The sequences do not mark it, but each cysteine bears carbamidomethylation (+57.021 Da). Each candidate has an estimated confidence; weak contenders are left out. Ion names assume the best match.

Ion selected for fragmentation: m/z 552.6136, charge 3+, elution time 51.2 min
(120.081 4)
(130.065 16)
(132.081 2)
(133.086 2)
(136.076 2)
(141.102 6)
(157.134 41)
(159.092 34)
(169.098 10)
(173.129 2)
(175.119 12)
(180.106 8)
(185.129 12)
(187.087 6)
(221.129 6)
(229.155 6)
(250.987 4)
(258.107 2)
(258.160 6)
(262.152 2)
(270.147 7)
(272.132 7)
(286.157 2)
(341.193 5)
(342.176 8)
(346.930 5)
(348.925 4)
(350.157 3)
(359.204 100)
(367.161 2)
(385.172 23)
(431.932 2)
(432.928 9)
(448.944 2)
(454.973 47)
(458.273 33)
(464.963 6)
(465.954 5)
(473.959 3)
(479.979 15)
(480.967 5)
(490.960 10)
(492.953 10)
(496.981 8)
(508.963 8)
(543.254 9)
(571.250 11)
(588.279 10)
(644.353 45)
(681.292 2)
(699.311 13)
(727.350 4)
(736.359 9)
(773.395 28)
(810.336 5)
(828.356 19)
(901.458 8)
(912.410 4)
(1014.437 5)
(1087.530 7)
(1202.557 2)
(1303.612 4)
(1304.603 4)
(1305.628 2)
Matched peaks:
y1: 175.12
y2: 262.15
y3: 359.20
y3^2: 180.11
y4: 458.27
y5: 644.35
y6: 773.40
y7: 901.46
y8: 1087.53
y9: 1202.56
y10: 1303.61
y12^2: 736.36
b2: 185.13
y3-H2O: 341.19
y3-NH3: 342.18
y4-NH3^2: 221.13
y12-H2O^2: 727.35
a2: 157.13
internal PA-CO: 141.10
internal PA: 169.10
internal QE: 258.11
internal WV-CO: 258.16
internal PAT: 270.15
internal WV: 286.16
internal PATD: 385.17
internal QEWV: 543.25
internal PATDW: 571.25
internal PATDWQ: 699.31
immonium W: 159.09
Peptide matches:
* AIPATDWQEWVPSR: very high
Molecular formula: C76H110N20O22
Share of listed intensity explained: 65%
Source protein: Testis-specific protein TEX28 (TEX28, O15482)
Position in protein: 382-395
Observed mass: 1654.819 Da
Residues the ladder does not order: A1-I2, P3-A4

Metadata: Origin (species): Homo sapiens. Protein cleavage by trypsin. Tandem mass spectra were obtained by HCD.